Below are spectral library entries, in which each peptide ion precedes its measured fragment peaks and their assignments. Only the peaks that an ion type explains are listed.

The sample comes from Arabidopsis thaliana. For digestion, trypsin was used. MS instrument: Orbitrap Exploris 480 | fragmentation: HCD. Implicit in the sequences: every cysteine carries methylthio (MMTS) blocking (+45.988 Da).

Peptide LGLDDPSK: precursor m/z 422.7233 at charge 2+
{331.199, 999} y3
{674.337, 299} y6
{561.253, 284} y5
{171.113, 269} b2
{147.113, 238} y1
{143.118, 193} a2
{446.226, 181} y4
{234.146, 148} y2
{129.103, 140} y1-H2O
{313.188, 94} y3-H2O
{130.087, 87} y1-NH3
{401.168, 51} int. GLDD
{185.093, 48} int. PS
How sure: 0.99

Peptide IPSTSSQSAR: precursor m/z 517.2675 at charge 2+
{823.393, 999} y8
{460.726, 858} y9^2+
{736.360, 459} y7
{920.445, 429} y9
{635.312, 282} y6
{185.093, 193} int. PS
{157.098, 135} int. PS-CO
{183.150, 135} a2
{548.281, 121} y5
{211.145, 84} b2
{268.130, 79} int. PST-H2O
{451.722, 75} y9-H2O^2+
{805.382, 62} y8-H2O
{175.119, 60} y1
{333.190, 43} y3
{359.679, 40} y7-H2O^2+
{167.082, 38} int. PS-H2O
{902.435, 34} y9-H2O
{161.093, 25} int. ST-CO
{286.141, 24} int. PST
{189.088, 24} int. ST
{216.099, 22} int. SQ
{373.174, 20} int. PSTS
{617.305, 19} y6-H2O
How sure: 0.99

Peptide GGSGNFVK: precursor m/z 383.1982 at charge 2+
{147.113, 999} y1
{345.683, 913} y7-H2O^2+
{564.320, 832} y5
{129.103, 648} y1-H2O
{130.087, 567} y1-NH3
{651.348, 561} y6
{246.182, 389} y2
{393.250, 289} y3
{120.081, 283} immonium F
{507.293, 214} y4
{319.141, 210} int. GNF
{502.206, 209} b6-H2O
{317.172, 177} y6-H2O^2+
{406.173, 177} int. SGNF
{259.104, 164} b4
{241.094, 130} b4-H2O
How sure: 0.99

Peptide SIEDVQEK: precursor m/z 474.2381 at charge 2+
{173.129, 999} a2
{747.353, 375} y6
{387.188, 163} y3-NH3
{276.156, 156} y2
{201.124, 131} b2
{258.146, 111} y2-H2O
{618.311, 104} y5
{503.284, 94} y4
{729.343, 79} y6-H2O
{147.113, 75} y1
{129.103, 74} y1-H2O
{340.151, 57} int. IED-H2O
{404.215, 55} y3
{358.162, 54} int. IED
{386.205, 45} y3-H2O
{245.077, 36} int. ED
{258.109, 33} int. QE
{472.204, 32} int. EDVQ
{130.087, 32} y1-NH3
{215.140, 30} int. IE-CO
{312.156, 30} b3-H2O
{228.135, 28} int. VQ
{243.135, 23} int. IE
{343.162, 23} int. DVQ
How sure: 0.99

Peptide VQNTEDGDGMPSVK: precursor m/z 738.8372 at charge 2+
{430.267, 999} y4
{1249.539, 742} y12
{228.135, 600} b2
{905.406, 424} y9
{790.378, 338} y8
{211.108, 336} b2-NH3
{618.329, 308} y6
{1034.449, 293} y10
{1135.495, 258} y11
{129.103, 162} y1-H2O
{680.296, 146} y13-H2O^2+
{1232.514, 137} y12-NH3
{147.113, 123} y1
{243.110, 99} int. QN
{342.178, 93} b3
{412.256, 91} y4-H2O
{216.098, 89} int. NT
{1231.530, 87} y12-H2O
{1360.563, 81} y13-NH3
{246.182, 77} y2
{284.162, 64} int. PSV
{200.140, 63} a2
{333.215, 63} y3
{266.151, 63} int. PSV-H2O
{1016.441, 59} y10-H2O
{130.087, 53} y1-NH3
{443.227, 53} b4
{188.104, 51} int. NT-CO
{185.093, 47} int. PS
{733.358, 46} y7
{198.088, 44} int. NT-H2O
{425.216, 44} b4-H2O
How sure: 0.99